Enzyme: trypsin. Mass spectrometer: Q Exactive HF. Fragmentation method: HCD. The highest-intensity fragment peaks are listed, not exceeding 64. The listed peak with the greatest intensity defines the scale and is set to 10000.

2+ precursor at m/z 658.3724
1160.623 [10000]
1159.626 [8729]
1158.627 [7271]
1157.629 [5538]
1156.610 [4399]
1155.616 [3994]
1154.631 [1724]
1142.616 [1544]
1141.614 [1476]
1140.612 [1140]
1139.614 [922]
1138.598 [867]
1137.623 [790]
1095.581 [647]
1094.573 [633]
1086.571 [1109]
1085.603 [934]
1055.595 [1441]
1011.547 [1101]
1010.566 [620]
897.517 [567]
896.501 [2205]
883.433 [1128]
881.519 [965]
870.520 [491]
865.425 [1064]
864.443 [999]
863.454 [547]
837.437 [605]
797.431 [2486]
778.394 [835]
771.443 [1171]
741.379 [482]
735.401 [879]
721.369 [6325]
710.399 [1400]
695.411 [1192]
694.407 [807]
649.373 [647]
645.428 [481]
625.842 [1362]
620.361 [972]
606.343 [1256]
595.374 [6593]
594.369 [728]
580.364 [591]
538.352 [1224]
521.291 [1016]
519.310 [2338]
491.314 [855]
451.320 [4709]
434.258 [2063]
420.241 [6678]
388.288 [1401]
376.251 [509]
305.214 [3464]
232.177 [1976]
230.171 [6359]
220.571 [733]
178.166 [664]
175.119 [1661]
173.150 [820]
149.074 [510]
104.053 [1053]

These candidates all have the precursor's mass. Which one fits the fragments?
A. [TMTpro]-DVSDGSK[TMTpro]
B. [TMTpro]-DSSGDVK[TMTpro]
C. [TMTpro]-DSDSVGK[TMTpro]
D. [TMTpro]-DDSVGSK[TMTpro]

Option A.

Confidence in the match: confident
Labelled peaks: b1 420.241, y3 595.374, b4 721.369, y1 451.320, whole tag 305.214, y5 797.431, b2 519.310, y6 896.501, y4 710.399, b3 606.343, y2 538.352, b6 865.425, a2 491.314, b5 778.394